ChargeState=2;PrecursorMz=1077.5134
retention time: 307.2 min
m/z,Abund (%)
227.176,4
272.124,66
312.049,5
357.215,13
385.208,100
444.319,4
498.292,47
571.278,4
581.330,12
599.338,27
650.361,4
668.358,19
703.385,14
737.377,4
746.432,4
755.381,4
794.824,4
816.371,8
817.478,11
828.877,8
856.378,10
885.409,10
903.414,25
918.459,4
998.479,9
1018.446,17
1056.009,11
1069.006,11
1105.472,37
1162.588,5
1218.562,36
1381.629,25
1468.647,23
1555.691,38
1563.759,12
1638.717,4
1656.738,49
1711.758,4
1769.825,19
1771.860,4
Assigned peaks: {"571.278": "y5+", "816.371": "y8+", "903.414": "y9+", "1018.446": "y10+", "1105.472": "y11+", "1218.562": "y12+", "1381.629": "y13+", "1468.647": "y14+", "1555.691": "y15+", "1656.738": "y16+", "828.877": "y16++", "885.409": "y17++", "998.479": "y19++", "272.124": "b2+", "385.208": "b3+", "498.292": "b4+", "599.338": "b5+", "1769.825": "b17+", "1638.717": "y16-H2O+", "581.330": "b5-H2O+", "668.358": "b6-H2O+", "755.381": "b7-H2O+", "918.459": "b8-H2O+", "357.215": "a3+", "1069.006": "p-NH3++", "227.176": "int LL"}
Candidates, best first:
#1 (+43.01)-DLLLTSSYLSDSGSTGEHTK [very strong, 99%]
Modifications: carbamylation on the N-terminus
Monoisotopic mass: 2153.0124 Da
Precursor mass error: -0.1 ppm
Share of listed intensity explained: 87%
Bonds covered: 14 of 19
From protein: Amino acid transporter heavy chain SLC3A2 (SLC3A2, P08195)
Position in protein: 397-416
Protein's organism: Homo sapiens

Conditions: The sample was sourced from Homo sapiens. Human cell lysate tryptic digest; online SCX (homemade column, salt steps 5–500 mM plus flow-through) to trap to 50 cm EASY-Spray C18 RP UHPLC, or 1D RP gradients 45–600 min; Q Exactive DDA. Recorded for this sample: material: cell lysate tryptic digest; method: 1D RP UHPLC-MS/MS, 600 min gradient. The proteins underwent trypsin digestion. Fragment ions were generated by HCD.